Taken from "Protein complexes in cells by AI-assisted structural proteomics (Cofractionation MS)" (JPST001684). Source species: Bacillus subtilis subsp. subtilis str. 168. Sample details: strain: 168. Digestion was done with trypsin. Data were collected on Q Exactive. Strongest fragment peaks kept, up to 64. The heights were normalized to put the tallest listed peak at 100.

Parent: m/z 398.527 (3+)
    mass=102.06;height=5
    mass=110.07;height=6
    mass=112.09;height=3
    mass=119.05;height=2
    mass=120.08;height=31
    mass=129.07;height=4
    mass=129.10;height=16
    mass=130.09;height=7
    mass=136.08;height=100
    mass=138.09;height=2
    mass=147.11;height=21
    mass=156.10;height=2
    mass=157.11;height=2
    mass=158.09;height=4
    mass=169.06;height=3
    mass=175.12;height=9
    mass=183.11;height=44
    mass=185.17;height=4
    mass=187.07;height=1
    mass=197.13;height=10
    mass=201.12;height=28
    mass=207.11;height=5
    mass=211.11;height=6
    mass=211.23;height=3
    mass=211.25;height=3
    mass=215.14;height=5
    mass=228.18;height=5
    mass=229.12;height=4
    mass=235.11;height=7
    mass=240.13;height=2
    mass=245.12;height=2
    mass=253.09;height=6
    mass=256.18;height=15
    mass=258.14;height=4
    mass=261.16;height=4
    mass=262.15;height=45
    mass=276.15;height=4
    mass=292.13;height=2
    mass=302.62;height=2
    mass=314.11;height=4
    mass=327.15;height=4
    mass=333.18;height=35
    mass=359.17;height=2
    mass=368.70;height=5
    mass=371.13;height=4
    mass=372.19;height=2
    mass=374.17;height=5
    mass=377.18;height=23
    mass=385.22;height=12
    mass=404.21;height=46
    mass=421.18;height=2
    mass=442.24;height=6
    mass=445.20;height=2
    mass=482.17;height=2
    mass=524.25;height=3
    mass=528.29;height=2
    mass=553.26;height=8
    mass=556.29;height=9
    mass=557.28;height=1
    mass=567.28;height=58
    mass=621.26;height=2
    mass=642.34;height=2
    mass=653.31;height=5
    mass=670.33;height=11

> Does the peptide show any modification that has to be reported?
No, none to report.

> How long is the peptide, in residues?
Its length is 10 residues.

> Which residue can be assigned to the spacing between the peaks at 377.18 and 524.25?
Spacing 147.07 -> phenylalanine (F), residue mass 147.07.

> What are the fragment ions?
imm E 102.06, imm R-NH3 112.09, imm F 120.08, y1-H2O 157.11, y1-NH3 158.09, y1 175.12, a2 228.18, y2-NH3 245.12, b2 256.18, y2 262.15, b6-NH3^2 327.15, y3-H2O 359.17, y3 377.18, b3 385.22, b4 442.24, y4 524.25, a5 528.29, b5 556.29, y5-NH3 621.26, a6 642.34, b6-NH3 653.31, b6 670.33

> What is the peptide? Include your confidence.
#1 RVEGNNFDSR (0.99)